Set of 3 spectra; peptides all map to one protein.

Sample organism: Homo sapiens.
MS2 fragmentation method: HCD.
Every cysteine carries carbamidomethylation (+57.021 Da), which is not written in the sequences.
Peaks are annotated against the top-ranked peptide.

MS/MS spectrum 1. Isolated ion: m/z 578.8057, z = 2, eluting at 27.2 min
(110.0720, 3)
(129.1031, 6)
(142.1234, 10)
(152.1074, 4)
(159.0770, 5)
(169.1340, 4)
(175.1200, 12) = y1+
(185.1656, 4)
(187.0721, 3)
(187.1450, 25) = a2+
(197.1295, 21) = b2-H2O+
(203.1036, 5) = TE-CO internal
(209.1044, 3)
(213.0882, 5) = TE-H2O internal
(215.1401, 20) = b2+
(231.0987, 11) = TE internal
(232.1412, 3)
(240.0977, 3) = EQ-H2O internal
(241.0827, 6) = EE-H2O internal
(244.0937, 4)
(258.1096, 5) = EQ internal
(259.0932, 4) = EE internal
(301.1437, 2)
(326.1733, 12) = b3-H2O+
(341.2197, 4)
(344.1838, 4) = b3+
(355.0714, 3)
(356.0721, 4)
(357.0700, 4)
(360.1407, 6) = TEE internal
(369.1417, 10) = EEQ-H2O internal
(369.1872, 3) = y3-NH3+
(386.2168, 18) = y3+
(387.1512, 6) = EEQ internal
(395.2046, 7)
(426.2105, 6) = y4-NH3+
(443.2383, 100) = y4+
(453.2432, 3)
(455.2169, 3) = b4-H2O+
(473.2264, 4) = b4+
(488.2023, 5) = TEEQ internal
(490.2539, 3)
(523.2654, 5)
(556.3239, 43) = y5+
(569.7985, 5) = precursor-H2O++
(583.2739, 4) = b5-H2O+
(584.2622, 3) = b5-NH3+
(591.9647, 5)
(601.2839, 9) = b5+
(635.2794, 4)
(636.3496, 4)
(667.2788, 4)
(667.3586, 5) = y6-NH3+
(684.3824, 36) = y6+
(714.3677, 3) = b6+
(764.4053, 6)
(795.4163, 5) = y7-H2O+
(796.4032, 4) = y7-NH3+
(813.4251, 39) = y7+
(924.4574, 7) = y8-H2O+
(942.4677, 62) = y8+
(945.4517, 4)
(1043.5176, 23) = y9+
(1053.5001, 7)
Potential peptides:
1. LTEEQIGPNR - 99%

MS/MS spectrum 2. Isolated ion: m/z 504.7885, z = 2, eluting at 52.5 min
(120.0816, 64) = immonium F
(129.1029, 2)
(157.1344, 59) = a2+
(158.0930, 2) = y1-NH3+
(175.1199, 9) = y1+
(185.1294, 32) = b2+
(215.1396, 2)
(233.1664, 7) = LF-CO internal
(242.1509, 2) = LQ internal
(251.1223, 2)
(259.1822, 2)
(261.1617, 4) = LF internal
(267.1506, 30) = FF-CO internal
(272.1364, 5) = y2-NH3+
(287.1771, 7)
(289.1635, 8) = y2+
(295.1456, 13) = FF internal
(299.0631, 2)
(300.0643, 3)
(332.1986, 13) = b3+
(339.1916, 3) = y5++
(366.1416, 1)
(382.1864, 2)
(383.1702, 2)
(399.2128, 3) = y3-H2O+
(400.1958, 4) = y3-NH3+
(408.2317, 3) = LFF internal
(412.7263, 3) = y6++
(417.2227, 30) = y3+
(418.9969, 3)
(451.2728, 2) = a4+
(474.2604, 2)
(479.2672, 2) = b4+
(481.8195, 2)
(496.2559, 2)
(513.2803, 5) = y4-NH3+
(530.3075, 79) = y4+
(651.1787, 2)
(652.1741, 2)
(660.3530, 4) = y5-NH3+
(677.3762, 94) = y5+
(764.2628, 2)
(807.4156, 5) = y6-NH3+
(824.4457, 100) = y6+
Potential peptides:
1. ALFFLQNR - 99%

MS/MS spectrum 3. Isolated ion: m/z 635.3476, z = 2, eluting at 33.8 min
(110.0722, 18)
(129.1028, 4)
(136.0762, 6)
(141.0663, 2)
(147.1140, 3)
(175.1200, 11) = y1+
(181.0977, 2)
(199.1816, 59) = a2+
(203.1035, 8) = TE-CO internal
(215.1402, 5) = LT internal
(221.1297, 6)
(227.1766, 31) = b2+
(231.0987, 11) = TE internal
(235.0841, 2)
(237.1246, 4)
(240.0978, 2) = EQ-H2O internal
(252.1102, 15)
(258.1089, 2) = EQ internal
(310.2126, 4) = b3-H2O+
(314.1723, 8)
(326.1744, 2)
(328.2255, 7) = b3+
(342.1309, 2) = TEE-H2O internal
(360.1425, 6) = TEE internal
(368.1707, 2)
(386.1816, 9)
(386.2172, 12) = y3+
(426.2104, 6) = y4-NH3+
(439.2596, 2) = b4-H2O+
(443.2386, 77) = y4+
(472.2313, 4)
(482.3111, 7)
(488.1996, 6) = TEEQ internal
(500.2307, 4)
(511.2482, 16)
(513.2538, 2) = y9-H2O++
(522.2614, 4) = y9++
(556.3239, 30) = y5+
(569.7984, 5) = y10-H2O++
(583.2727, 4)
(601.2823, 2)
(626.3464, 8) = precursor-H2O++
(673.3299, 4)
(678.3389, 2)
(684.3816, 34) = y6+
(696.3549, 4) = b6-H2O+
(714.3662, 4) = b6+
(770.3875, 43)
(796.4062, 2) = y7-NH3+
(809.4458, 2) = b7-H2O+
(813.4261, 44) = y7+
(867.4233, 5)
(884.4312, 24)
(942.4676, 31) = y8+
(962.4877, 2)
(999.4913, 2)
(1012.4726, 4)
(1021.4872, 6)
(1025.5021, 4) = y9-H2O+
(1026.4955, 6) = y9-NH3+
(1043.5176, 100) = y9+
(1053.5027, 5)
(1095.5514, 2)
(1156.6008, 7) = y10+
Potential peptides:
1. LLTEEQIGPNR - 99%

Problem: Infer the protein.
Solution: Nocturnin (NOCT, Q9UK39).

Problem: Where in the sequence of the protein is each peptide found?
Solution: ALFFLQNR (237-244), LLTEEQIGPNR (394-404), LTEEQIGPNR (395-404).

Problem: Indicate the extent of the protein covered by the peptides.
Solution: Residues covered: 19; residues in the protein: 431; coverage: 4%.